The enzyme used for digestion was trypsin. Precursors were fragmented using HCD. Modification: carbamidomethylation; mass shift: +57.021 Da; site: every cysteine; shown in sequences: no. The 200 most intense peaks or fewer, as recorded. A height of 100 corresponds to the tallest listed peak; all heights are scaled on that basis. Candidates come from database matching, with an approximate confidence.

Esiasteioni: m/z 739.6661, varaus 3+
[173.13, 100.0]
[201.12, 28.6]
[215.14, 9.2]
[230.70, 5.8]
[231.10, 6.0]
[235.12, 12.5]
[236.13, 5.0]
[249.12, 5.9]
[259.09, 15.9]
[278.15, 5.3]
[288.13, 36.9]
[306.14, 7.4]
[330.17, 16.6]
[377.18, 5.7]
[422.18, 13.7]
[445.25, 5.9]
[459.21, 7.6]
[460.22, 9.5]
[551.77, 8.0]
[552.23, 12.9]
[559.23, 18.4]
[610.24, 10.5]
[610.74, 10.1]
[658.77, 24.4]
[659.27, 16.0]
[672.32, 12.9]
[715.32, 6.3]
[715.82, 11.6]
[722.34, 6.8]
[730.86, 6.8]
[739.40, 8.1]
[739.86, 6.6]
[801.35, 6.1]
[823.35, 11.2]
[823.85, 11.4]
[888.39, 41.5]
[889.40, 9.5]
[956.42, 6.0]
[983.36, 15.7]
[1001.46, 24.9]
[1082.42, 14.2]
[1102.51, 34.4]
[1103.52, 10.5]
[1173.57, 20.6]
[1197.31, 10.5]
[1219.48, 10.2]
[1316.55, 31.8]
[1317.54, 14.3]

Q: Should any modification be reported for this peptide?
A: Nope.

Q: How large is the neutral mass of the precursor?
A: (m/z − 1.00728) × 3 = 2215.976 Da.

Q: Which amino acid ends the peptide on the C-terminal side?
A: K (lysine).

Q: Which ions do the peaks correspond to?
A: 278.15 y2, 552.23 y4, 983.36 y8, 1082.42 y9, 1219.48 y10, 610.24 y10++, 1316.55 y11, 658.77 y11++, 715.32 y12++, 823.35 y14++, 201.12 b2, 330.17 b3, 459.21 b4, 173.13 a2, 215.14 IT internal, 231.10 EE-CO internal, 235.12 PH internal, 259.09 EE internal, 659.27 y11++ isotope, 823.85 y14++ isotope

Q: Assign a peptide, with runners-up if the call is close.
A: SIEEITDLPHVDNSDNCMK
Conf.: 0.99
Apparently also in the isolation window: GTFATLSELHCDK/2 at m/z 739.85, with 306.14 b3, 377.18 b4, 559.23 y4, 672.32 y5, 888.39 y7, 1102.51 y9